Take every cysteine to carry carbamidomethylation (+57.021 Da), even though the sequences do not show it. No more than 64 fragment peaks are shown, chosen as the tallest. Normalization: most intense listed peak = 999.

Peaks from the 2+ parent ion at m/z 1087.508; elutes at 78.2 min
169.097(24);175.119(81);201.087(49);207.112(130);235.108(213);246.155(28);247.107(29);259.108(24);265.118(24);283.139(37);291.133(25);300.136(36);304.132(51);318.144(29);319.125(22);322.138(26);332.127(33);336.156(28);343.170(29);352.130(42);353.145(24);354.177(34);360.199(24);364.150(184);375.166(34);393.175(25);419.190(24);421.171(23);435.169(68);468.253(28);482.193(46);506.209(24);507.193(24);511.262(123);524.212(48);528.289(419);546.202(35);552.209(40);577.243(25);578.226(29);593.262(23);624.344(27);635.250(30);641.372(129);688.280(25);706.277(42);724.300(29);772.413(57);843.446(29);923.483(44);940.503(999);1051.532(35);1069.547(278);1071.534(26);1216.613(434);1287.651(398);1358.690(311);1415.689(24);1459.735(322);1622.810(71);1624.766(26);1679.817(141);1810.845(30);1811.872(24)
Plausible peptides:
  YAEMGYTAAFEPAMLPANAR	almost certain
Modifications: none | Bonds covered: 17 of 19 | Protein match: Formylmethanofuran dehydrogenase, subunit A (SAMN04488557_3754, A0A1I7NVB7) | Location: 107-126 | Precursor neutral mass: 2173.001 Da
Fragment matches: y9 (940.503), y11 (1216.613), y5 (528.289), y12 (1287.651), y14 (1459.735), y13 (1358.690), y10 (1069.547), b2 (235.108), b3 (364.150), y16 (1679.817), a2 (207.112), y6 (641.372), y5-NH3 (511.262), y1 (175.119), y15 (1622.810), y7 (772.413), internal AE (201.087), y9-NH3 (923.483), internal MGY (352.130), b5 (552.209), internal PAN (283.139), internal PAM (300.136), y10-H2O (1051.532), internal PANA (354.177), internal AEM (332.127), y17 (1810.845), internal YT-H2O (247.107), y3-NH3 (343.170), y8 (843.446), y2 (246.155), a3 (336.156), y6-NH3 (624.344), internal GYT (322.138), internal GYTA (393.175), y3 (360.199), internal YT (265.118), internal PA (169.097), internal AAFE (419.190)

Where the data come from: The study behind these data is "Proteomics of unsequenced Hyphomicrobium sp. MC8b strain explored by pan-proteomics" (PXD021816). Taxonomy: Hyphomicrobium sp. MC8b. Sample details: strain: MC8b; material: cells; medium: mineral minimal medium; time: exponential phase; genome: PRJEB40967. Enzymatic digestion was performed using trypsin. MS/MS acquired on Q Exactive HF.